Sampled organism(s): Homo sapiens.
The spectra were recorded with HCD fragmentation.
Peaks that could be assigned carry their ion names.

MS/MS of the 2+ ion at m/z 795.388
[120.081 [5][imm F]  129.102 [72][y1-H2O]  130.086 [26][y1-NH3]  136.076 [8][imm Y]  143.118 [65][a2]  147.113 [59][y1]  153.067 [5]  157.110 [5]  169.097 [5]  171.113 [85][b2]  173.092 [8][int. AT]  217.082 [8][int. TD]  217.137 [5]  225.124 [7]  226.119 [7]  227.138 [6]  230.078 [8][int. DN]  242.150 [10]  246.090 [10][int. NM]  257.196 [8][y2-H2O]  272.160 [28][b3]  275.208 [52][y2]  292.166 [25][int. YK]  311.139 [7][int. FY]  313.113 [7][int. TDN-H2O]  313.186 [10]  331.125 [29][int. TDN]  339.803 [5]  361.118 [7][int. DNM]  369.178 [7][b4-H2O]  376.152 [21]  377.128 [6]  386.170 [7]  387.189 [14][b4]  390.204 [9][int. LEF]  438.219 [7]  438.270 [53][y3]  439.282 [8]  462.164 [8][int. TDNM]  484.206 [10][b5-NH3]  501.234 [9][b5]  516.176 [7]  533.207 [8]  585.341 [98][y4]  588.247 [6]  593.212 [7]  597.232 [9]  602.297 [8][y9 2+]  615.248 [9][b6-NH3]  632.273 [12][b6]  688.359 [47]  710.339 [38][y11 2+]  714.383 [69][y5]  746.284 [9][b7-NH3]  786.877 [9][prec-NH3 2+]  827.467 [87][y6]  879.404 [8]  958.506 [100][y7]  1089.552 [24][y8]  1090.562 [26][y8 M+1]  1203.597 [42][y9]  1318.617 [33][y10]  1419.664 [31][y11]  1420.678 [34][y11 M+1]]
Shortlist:
1) VATDNMMLEFYKK: 99%
Modified residues: none
Calculated mass: 1588.7629 Da
Bonds covered: 11 of 12
Species: Homo sapiens
Observed mass: 1588.761 Da
Order not shown by the fragments: V1-A2